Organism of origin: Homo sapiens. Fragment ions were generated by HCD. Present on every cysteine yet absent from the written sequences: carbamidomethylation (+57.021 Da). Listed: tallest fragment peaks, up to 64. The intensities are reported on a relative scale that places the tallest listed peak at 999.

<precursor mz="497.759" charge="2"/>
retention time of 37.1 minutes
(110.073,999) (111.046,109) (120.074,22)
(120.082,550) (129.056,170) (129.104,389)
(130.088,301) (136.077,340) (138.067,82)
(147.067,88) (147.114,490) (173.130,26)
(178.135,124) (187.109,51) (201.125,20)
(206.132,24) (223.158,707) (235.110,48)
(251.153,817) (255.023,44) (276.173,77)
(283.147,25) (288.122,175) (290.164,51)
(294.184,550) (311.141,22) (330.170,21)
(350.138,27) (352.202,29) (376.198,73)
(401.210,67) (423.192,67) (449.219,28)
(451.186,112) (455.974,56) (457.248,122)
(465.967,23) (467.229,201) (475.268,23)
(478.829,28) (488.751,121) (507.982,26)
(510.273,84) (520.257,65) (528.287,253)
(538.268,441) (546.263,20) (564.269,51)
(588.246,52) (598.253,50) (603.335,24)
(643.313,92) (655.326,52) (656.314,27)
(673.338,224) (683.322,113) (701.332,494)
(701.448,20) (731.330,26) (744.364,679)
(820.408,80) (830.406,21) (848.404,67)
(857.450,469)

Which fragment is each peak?
110.073: immonium H; 251.153: b2+; 223.158: a2+; 744.364: y6+; 294.184: y2+; 120.082: immonium F; 701.332: b6+; 147.114: y1+; 857.450: y7+; 538.268: b5+; 129.104: y1-H2O+; 136.077: immonium Y; 130.088: y1-NH3+; 528.287: y4+; 673.338: a6+; 467.229: b4+; 288.122: internal TDA; 457.248: y3+; 488.751: precursor-H2O++; 683.322: b6-H2O+; 451.186: internal TDAY; 643.313: y5+; 510.273: y4-H2O+; 820.408: a7+; 276.173: y2-H2O+; 401.210: internal LTDA; 848.404: b7+; 520.257: b5-H2O+; 235.110: internal AY; 352.202: b3+; 449.219: b4-H2O+; 350.138: internal DAY; 283.147: internal YF-CO; 311.141: internal YF; 330.170: internal LTD

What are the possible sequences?
HLTDAYFK 0.90; alternatively HIAHEPYK 0.05

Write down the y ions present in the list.
y1, y2, y3, y4, y5, y6 and y7.

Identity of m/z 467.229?
m/z 467.229 represents b4+, namely the first 4 residues (HLTD), charge 1+.